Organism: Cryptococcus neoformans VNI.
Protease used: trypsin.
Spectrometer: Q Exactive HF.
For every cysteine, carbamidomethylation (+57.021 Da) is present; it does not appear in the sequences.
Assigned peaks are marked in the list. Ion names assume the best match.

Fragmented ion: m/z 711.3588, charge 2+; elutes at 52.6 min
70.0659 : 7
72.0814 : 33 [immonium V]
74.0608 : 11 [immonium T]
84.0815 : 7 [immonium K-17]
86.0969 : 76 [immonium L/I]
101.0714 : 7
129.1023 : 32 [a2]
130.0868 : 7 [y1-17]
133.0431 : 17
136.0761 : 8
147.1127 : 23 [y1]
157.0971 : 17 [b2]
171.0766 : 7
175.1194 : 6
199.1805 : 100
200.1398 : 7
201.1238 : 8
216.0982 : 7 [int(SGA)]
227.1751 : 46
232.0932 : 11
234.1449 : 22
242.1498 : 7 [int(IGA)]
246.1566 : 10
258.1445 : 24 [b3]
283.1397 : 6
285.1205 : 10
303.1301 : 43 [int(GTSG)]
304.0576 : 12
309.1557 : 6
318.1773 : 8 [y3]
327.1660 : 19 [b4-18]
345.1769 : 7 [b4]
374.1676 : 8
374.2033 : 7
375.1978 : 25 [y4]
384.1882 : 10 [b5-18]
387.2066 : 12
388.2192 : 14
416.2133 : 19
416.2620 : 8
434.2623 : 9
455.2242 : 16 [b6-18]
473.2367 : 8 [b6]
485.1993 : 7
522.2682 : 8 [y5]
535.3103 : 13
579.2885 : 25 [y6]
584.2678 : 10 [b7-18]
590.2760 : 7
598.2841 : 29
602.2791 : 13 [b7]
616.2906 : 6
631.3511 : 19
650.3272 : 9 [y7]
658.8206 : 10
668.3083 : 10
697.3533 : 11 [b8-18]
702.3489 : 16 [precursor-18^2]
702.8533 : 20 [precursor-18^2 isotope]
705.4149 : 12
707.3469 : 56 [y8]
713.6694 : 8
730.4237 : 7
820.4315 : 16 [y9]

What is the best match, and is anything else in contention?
{"VGTSGAEIGAGFGGNK": "90%"}

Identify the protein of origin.
aldehyde dehydrogenase (NAD(+)) (CNAG_00735, J9VME7), residues 523 to 538.